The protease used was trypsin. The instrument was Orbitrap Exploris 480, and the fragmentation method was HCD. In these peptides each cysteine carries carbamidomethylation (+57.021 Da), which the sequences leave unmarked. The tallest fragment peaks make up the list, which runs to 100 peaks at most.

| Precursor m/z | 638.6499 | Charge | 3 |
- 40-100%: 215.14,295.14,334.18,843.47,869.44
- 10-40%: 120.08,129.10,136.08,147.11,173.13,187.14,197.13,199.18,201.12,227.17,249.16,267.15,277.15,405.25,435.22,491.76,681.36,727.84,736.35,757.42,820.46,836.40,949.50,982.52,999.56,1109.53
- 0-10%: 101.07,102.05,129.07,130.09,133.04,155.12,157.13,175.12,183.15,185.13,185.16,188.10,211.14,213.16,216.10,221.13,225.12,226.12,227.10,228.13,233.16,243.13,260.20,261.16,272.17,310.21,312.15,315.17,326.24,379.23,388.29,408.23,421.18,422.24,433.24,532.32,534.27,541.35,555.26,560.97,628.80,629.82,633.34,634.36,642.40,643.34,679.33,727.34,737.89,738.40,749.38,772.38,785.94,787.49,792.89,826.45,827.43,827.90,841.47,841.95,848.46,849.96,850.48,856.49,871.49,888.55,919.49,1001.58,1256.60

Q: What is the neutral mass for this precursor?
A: That works out to 1912.928 Da: (m/z − 1.00728) × 3.

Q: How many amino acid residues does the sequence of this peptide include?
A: Residue count: 16.

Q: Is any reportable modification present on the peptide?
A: No modifications to list.

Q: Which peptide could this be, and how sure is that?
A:
#1 EISINTFCESVMDKIK [99%]

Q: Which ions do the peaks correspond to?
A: 147.11 y(1), 260.20 y(2), 388.29 y(3), 634.36 y(5), 820.46 y(7), 949.50 y(8), 1109.53 y(9), 555.26 y(9)^2, 1256.60 y(10), 628.80 y(10)^2, 679.33 y(11)^2, 736.35 y(12)^2, 792.89 y(13)^2, 836.40 y(14)^2, 243.13 b(2), 129.10 y(1)-18, 130.09 y(1)-17, 727.34 y(12)-18^2, 727.84 y(12)-17^2, 827.90 y(14)-17^2, 225.12 b(2)-18, 312.15 b(3)-18, 102.05 a(1), 215.14 a(2), 315.17 SIN internal, 120.08 F immonium, 133.04 C(cam) immonium
Apparently also in the isolation window: YLGVPLVLCNK (2+), giving 261.16 y(2), 277.15 b(2), 334.18 b(3), 421.18 y(3), 433.24 b(4), 534.27 y(4), 633.34 y(5), 843.47 y(7), 999.56 y(9)